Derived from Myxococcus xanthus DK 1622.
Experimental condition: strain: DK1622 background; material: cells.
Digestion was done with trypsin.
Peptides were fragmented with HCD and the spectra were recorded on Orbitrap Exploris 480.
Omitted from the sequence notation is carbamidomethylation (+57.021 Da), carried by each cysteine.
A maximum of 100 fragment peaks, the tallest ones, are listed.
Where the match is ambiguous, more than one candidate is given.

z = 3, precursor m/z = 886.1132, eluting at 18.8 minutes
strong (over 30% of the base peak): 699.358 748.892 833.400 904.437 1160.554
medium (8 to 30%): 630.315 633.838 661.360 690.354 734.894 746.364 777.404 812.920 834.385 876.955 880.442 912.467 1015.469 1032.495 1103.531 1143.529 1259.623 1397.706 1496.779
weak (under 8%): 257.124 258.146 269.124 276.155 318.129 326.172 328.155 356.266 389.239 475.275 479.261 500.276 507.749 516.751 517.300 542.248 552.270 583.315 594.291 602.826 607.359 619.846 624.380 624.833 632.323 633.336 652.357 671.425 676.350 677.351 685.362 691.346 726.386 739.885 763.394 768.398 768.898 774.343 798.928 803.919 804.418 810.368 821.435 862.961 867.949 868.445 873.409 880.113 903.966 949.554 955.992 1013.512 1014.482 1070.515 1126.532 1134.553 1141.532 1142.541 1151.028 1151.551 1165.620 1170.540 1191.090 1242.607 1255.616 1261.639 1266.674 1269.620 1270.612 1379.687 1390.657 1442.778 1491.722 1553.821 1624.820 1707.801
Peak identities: {"y2": 276.16, "y3": 389.24, "y4": 517.30, "y5": 632.32, "y6": 746.36, "y7": 833.40, "y8": 904.44, "y9": 1032.50, "y9++": 516.75, "y10": 1103.53, "y10++": 552.27, "y11": 1160.55, "y12": 1259.62, "y12++": 630.32, "y13": 1390.66, "y14": 1491.72, "y16": 1707.80, "y22++": 1151.03, "b3": 356.27, "b6": 624.38, "b9": 949.55, "b9++": 475.28, "b11": 1165.62, "b11++": 583.32, "b12": 1266.67, "b12++": 633.84, "b13": 1397.71, "b13++": 699.36, "b14": 1496.78, "b14++": 748.89, "b15++": 777.40, "b16": 1624.82, "b16++": 812.92, "b17++": 876.96, "b18++": 912.47, "b19++": 955.99, "b21++": 1070.52, "b22++": 1134.55, "b23++": 1191.09, "b24++": 1255.62, "y2-H2O": 258.15, "y4-NH3": 500.28, "y9-H2O": 1014.48, "y9-NH3": 1015.47, "y9-H2O++": 507.75, "y11-H2O": 1142.54, "y11-NH3": 1143.53, "y12-NH3": 1242.61, "b6-NH3": 607.36, "b12-H2O++": 624.83, "b13-H2O": 1379.69, "b13-H2O++": 690.35, "b14-H2O++": 739.89, "b15-H2O++": 768.40, "b15-NH3++": 768.90, "b16-H2O++": 803.92, "b16-NH3++": 804.42, "b17-H2O++": 867.95, "b17-NH3++": 868.45, "b18-NH3++": 903.97, "parent-H2O+++": 880.11, "parent-NH3+++": 880.44, "int. GAQ": 257.12, "int. PGN": 269.12, "int. TDT": 318.13, "int. PLD": 326.17, "int. PGNPL": 479.26, "int. PLDTD": 542.25, "int. PGNPLD": 594.29}
Sequence: KVKPGNPLDTDTMVGAQASNDQLEK
Estimated confidence: 0.99
Other contenders: n/a
Formula: C111H186N32O41S | Precursor error: +0.1 ppm | Matched intensity: 86% | Cleavages seen: 17 of 24 | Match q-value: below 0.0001 | From protein: Aldehyde dehydrogenase family protein (MXAN_5040, Q1D2C8) | Position in protein: 327-351